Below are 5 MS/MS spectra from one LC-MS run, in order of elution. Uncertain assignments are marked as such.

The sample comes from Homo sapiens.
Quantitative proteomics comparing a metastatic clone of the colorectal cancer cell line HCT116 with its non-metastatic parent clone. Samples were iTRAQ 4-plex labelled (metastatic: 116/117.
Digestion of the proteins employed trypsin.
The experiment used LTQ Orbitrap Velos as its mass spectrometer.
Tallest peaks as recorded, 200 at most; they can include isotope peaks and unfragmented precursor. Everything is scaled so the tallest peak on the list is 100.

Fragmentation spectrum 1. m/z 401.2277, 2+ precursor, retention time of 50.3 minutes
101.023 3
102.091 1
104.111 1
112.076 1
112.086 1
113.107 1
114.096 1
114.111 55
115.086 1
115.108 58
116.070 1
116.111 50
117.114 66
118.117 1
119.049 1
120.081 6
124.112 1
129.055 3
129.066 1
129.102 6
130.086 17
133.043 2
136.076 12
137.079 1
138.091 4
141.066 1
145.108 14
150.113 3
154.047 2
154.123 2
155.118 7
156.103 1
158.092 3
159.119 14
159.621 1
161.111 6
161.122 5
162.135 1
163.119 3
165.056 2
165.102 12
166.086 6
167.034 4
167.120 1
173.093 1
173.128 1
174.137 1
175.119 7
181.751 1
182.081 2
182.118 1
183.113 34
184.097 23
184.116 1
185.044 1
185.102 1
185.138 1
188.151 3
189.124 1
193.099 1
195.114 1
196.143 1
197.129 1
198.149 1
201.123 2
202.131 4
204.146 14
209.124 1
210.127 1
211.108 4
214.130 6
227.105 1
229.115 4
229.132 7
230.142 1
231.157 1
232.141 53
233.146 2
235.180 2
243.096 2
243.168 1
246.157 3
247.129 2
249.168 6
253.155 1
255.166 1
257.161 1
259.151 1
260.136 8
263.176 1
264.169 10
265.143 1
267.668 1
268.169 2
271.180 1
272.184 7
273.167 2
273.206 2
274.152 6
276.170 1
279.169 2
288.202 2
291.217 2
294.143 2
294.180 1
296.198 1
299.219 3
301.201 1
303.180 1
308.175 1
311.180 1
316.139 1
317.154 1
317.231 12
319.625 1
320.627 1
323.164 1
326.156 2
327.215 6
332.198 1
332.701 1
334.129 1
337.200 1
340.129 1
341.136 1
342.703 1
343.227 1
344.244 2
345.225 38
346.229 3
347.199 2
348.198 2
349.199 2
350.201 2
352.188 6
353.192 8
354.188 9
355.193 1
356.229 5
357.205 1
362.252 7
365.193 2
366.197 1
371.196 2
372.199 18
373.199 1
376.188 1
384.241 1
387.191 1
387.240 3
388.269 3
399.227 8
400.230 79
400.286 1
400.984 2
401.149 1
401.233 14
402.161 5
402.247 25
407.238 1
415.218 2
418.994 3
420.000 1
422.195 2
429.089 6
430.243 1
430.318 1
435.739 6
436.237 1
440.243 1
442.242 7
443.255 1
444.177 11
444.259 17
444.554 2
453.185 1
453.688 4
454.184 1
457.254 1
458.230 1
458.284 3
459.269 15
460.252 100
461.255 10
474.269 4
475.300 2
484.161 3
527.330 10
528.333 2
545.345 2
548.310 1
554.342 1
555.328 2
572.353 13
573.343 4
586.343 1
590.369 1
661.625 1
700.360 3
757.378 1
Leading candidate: (ac)-SVLTSPR - favoured, 80%
Peak labels:
175.119	y(1)+
460.252	y(4)+
573.343	y(5)+
229.115	b(2)+
443.255	b(4)+
158.092	y(1)-NH3+
442.242	y(4)-H2O+
555.328	y(5)-H2O+
211.108	b(2)-H2O+
201.123	a(2)+
112.086	immonium R-NH3
114.111	tag reporter
115.108	tag reporter
116.111	tag reporter
117.114	tag reporter
118.117	tag reporter isotope
461.255	y(4)+ isotope

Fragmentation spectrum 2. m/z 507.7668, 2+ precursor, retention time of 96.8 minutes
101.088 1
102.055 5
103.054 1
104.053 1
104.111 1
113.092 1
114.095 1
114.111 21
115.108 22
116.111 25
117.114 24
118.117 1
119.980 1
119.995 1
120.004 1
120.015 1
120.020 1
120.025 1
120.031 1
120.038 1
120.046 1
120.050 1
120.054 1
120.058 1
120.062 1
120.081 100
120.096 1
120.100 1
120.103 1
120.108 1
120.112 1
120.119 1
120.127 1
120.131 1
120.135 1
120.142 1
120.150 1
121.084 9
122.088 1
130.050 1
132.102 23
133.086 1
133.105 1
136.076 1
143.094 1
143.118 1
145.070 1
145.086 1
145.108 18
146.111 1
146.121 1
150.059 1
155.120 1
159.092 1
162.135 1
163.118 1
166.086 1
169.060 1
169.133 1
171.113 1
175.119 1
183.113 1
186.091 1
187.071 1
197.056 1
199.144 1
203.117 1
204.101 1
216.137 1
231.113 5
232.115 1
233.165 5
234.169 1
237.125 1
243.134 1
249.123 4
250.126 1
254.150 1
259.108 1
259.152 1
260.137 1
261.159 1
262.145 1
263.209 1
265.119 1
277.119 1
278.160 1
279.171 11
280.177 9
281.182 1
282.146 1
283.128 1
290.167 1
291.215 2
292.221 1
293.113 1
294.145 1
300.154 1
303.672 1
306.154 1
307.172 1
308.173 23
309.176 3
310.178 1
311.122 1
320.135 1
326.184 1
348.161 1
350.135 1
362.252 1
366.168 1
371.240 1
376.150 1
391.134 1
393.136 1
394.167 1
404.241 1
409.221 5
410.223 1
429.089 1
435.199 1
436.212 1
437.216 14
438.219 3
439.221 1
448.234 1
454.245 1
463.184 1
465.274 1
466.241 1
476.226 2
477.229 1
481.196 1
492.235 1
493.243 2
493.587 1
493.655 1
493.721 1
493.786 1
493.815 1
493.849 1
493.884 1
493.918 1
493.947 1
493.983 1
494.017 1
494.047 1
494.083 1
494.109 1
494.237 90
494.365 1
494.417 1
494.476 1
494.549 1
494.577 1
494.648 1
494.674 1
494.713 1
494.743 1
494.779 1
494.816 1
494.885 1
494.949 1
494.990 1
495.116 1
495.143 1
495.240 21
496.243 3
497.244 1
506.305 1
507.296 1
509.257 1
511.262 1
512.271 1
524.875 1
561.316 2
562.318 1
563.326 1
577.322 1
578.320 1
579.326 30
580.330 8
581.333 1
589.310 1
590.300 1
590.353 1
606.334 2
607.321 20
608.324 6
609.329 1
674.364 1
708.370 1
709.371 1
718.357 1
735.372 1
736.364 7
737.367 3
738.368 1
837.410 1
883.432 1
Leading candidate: (itraq4)-YEGIEFI - secure, 99%
Mass error: -0.1 ppm
Residues whose order the peaks leave open: none
Peak labels:
132.102	y(1)+
279.171	y(2)+
578.320	y(5)+
308.173	b(1)+
437.216	b(2)+
494.237	b(3)+
607.321	b(4)+
736.364	b(5)+
883.432	b(6)+
261.159	y(2)-H2O+
476.226	b(3)-H2O+
589.310	b(4)-H2O+
718.357	b(5)-H2O+
280.177	a(1)+
409.221	a(2)+
466.241	a(3)+
579.326	a(4)+
708.370	a(5)+
143.118	internal GI-CO
169.060	internal EG-H2O
171.113	internal GI
187.071	internal EG
243.134	internal IE
249.123	internal EF-CO
259.108	internal EF-H2O
277.119	internal EF
282.146	internal EGI-H2O
300.154	internal EGI
102.055	immonium E
120.081	immonium F
136.076	immonium Y
145.108	intact tag
114.111	tag reporter
115.108	tag reporter
116.111	tag reporter
117.114	tag reporter
118.117	tag reporter isotope
133.105	y(1)+ isotope
146.111	intact tag isotope
250.126	internal EF-CO isotope
281.182	a(1)+ isotope
309.176	b(1)+ isotope
310.178	b(1)+ 2nd isotope
410.223	a(2)+ isotope
438.219	b(2)+ isotope
439.221	b(2)+ 2nd isotope
477.229	b(3)-H2O+ isotope
580.330	a(4)+ isotope
581.333	a(4)+ 2nd isotope
608.324	b(4)+ isotope
609.329	b(4)+ 2nd isotope
709.371	a(5)+ isotope
737.367	b(5)+ isotope
738.368	b(5)+ 2nd isotope

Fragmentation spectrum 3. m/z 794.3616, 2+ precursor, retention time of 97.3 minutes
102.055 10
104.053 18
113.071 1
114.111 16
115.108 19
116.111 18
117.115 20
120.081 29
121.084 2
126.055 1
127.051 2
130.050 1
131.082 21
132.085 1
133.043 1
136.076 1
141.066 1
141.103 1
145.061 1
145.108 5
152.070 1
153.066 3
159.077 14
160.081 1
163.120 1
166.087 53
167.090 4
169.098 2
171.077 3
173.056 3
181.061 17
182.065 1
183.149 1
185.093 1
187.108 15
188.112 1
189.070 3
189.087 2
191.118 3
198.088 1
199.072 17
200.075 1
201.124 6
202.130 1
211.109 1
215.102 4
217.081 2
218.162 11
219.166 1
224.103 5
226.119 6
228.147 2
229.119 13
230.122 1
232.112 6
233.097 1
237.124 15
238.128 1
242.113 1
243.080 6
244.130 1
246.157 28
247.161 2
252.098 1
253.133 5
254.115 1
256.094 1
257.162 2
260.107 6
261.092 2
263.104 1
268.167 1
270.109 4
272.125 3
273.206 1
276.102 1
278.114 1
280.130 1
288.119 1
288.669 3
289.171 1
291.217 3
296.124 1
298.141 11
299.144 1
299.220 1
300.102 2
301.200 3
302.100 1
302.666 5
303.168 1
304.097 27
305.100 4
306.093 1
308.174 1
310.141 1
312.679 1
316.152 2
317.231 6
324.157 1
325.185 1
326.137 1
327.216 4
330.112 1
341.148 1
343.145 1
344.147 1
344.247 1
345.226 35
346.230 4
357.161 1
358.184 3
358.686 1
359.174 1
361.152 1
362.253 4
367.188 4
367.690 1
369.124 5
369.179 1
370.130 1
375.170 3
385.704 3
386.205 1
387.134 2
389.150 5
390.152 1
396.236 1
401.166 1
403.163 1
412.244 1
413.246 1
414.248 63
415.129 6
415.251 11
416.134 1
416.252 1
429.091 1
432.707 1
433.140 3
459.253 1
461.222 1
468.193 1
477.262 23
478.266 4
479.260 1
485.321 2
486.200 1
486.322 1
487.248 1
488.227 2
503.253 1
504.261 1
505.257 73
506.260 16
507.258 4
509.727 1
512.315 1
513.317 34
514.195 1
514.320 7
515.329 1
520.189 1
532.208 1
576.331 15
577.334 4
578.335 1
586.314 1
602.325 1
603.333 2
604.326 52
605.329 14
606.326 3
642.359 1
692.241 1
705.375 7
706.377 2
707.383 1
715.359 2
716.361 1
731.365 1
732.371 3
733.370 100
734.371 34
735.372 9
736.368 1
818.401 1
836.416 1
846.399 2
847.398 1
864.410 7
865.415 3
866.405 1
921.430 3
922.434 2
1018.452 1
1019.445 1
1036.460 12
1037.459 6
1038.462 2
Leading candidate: (itraq4)-TVC(cam)VEMGDVESAF - secure, 99%
Mass error: +0.5 ppm
Residues whose order the peaks leave open: V9-E10
Peak labels:
166.087	y(1)+
237.124	y(2)+
324.157	y(3)+
246.157	b(1)+
345.226	b(2)+
505.257	b(3)+
604.326	b(4)+
733.370	b(5)+
864.410	b(6)+
921.430	b(7)+
1036.460	b(8)+
327.216	b(2)-H2O+
487.248	b(3)-H2O+
586.314	b(4)-H2O+
715.359	b(5)-H2O+
846.399	b(6)-H2O+
1018.452	b(8)-H2O+
218.162	a(1)+
317.231	a(2)+
477.262	a(3)+
576.331	a(4)+
705.375	a(5)+
836.416	a(6)+
131.082	internal SA-CO
141.066	internal SA-H2O
145.061	internal GD-CO
159.077	internal SA
173.056	internal GD
187.108	internal DV-CO
189.070	internal MG
189.087	internal ES-CO
199.072	internal ES-H2O
201.124	internal VE-CO
211.109	internal VE-H2O
215.102	internal DV
217.081	internal ES
229.119	internal VE
232.112	internal VC(cam)-CO
233.097	internal EM-CO
243.080	internal EM-H2O
260.107	internal VC(cam)
261.092	internal EM
270.109	internal ESA-H2O
272.125	internal GDV
288.119	internal ESA
298.141	internal VES-H2O
304.097	internal MGD
316.152	internal VES
326.137	internal DVE-H2O
344.147	internal DVE
359.174	internal VC(cam)V
389.150	internal C(cam)VE
401.166	internal GDVE
403.163	internal MGDV
433.140	internal EMGD
520.189	internal C(cam)VEM
102.055	immonium E
104.053	immonium M
120.081	immonium F
133.043	immonium C(cam)
145.108	intact tag
114.111	tag reporter
115.108	tag reporter
116.111	tag reporter
117.115	tag reporter
121.084	immonium F isotope
132.085	internal SA-CO isotope
160.081	internal SA isotope
167.090	y(1)+ isotope
188.112	internal DV-CO isotope
200.075	internal ES-H2O isotope
219.166	a(1)+ isotope
230.122	internal VE isotope
238.128	y(2)+ isotope
247.161	b(1)+ isotope
299.144	internal VES-H2O isotope
305.100	internal MGD isotope
346.230	b(2)+ isotope
390.152	internal C(cam)VE isotope
478.266	a(3)+ isotope
506.260	b(3)+ isotope
577.334	a(4)+ isotope
578.335	a(4)+ 2nd isotope
605.329	b(4)+ isotope
706.377	a(5)+ isotope
707.383	a(5)+ 2nd isotope
716.361	b(5)-H2O+ isotope
734.371	b(5)+ isotope
735.372	b(5)+ 2nd isotope
736.368	b(5)+ 3rd isotope
847.398	b(6)-H2O+ isotope
865.415	b(6)+ isotope
922.434	b(7)+ isotope
1037.459	b(8)+ isotope
1038.462	b(8)+ 2nd isotope

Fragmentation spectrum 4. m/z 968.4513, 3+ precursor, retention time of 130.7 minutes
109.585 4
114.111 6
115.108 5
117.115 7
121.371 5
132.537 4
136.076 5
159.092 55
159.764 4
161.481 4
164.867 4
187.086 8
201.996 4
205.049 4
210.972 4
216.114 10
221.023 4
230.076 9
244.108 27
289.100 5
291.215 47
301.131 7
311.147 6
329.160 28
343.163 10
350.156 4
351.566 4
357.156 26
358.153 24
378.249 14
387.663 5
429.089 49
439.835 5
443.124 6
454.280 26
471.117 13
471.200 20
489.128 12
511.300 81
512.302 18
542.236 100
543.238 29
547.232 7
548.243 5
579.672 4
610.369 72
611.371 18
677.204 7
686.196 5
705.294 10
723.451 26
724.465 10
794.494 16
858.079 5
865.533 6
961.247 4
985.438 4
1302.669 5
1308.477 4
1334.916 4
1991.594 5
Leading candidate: (ac)-AGWNAYIDNLMADGTC(cam)QDAAIVGYK(itraq4) - probable, 90%
Mass error: -2.3 ppm
Residues whose order the peaks leave open: A1-W3, I7-D18
Peak labels:
291.215	y(1)+
454.280	y(2)+
511.300	y(3)+
610.369	y(4)+
723.451	y(5)+
794.494	y(6)+
865.533	y(7)+
357.156	b(3)+
471.200	b(4)+
542.236	b(5)+
705.294	b(6)+
329.160	a(3)+
216.114	internal GW-CO
230.076	internal DN
244.108	internal GW
289.100	internal C(cam)Q
301.131	internal WN
343.163	internal IDN
358.153	internal GWN
136.076	immonium Y
159.092	immonium W
114.111	tag reporter
115.108	tag reporter
117.115	tag reporter
512.302	y(3)+ isotope
543.238	b(5)+ isotope
611.371	y(4)+ isotope

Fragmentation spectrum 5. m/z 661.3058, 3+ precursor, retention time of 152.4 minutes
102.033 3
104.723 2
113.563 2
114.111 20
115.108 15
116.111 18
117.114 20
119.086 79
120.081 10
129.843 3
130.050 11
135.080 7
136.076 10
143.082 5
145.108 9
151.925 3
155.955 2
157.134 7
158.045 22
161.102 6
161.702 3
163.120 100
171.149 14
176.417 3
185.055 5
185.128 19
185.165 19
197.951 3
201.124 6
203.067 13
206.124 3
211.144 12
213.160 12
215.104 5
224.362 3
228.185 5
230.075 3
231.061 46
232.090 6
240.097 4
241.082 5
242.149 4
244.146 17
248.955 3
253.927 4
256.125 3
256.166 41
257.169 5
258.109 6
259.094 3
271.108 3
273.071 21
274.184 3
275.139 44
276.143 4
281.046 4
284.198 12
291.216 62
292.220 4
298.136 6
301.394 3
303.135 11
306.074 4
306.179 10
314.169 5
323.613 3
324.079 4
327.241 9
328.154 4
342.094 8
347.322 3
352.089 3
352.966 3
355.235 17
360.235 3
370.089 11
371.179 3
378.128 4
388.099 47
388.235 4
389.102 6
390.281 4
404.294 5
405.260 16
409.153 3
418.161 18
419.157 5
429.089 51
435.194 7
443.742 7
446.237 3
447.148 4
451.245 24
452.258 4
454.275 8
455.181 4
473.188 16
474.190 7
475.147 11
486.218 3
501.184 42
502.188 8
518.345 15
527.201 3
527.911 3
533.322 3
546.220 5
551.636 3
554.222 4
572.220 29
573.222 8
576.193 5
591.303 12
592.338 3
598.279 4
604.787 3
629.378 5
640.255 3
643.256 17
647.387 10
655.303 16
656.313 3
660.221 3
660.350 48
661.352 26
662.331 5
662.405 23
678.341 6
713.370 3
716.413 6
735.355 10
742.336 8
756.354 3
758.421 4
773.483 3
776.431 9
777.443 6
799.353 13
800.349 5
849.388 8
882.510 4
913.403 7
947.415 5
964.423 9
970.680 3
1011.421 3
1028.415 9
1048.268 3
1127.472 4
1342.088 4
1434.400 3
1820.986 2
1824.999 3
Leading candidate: (ac)-DDDIAALVVDNGSGM(ox)C(cam)K(itraq4) - secure, 99%
Mass error: +3.3 ppm
Residues whose order the peaks leave open: none
Peak labels:
291.216	y(1)+
451.245	y(2)+
598.279	y(3)+
655.303	y(4)+
328.154	y(4)++
742.336	y(5)+
799.353	y(6)+
913.403	y(7)+
1028.415	y(8)+
158.045	b(1)+
273.071	b(2)+
388.099	b(3)+
501.184	b(4)+
572.220	b(5)+
643.256	b(6)+
756.354	b(7)+
274.184	y(1)-NH3+
591.303	y(4)-CH4SO+
678.341	y(5)-CH4SO+
735.355	y(6)-CH4SO+
964.423	y(8)-CH4SO+
604.787	y(10)-H2O++
370.089	b(3)-H2O+
130.050	a(1)+
473.188	a(4)+
256.166	internal IAA
284.198	internal ALV
314.169	internal VVD
355.235	internal AALV
145.108	intact tag
114.111	tag reporter
115.108	tag reporter
116.111	tag reporter
117.114	tag reporter
257.169	internal IAA isotope
292.220	y(1)+ isotope
389.102	b(3)+ isotope
474.190	a(4)+ isotope
502.188	b(4)+ isotope
573.222	b(5)+ isotope
800.349	y(6)+ isotope